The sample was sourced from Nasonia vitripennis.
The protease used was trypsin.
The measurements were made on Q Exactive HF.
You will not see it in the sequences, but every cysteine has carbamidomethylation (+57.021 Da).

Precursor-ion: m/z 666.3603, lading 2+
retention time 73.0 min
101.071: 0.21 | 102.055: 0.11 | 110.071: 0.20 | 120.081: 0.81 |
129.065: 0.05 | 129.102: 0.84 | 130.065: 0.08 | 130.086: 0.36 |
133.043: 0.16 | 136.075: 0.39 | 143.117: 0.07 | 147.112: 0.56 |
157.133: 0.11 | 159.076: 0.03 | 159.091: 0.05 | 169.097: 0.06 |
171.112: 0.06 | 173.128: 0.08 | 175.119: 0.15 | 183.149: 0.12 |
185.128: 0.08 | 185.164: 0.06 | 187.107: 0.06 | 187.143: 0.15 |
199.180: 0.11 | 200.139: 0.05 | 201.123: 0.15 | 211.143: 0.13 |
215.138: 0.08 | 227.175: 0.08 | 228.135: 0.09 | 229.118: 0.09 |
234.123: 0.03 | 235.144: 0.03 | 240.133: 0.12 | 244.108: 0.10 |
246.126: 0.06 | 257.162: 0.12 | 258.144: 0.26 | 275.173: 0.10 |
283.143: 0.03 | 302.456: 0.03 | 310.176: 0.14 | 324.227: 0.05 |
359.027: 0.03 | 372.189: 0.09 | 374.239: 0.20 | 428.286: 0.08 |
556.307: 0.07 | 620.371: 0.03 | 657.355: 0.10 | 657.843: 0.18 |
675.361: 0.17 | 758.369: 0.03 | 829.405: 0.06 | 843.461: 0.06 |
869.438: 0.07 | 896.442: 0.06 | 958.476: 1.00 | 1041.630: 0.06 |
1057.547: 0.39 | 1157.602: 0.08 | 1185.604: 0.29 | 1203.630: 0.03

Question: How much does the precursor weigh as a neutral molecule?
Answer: In daltons, 1330.706, from (m/z − 1.00728) × 2.

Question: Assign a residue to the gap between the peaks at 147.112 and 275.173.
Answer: The interval measures 128.061 and matches glutamine (Q), residue mass 128.059.

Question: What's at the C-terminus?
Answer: K (lysine).

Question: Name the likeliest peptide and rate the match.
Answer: [-17.0265]-QFLFRPADVQK
Certainty: 99%

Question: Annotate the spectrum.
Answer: y1 +K 147.112, y2 +Q 275.173, y3 +V 374.239, y6 +PAD 657.355, b3 +[-17.0265]-QFL 372.189, b5 +FR 675.361, b8 +PAD 958.476, b9 +V 1057.547, b10 +Q 1185.604, y1-H2O 129.102, y1-NH3 130.086, y2-H2O 257.162, y2-NH3 258.144, a10 1157.602, precursor-NH3²⁺ 657.843, internal PA 169.097, internal VQ-CO 200.139, internal VQ 228.135, immonium Q 101.071, immonium F 120.081

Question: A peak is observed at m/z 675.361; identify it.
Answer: What appears at m/z 675.361 is b5, namely the first 5 residues (QFLFR), charge 1+.

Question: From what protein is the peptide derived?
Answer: E1 ubiquitin-activating enzyme (A0A7M7T829), residues 512 to 522.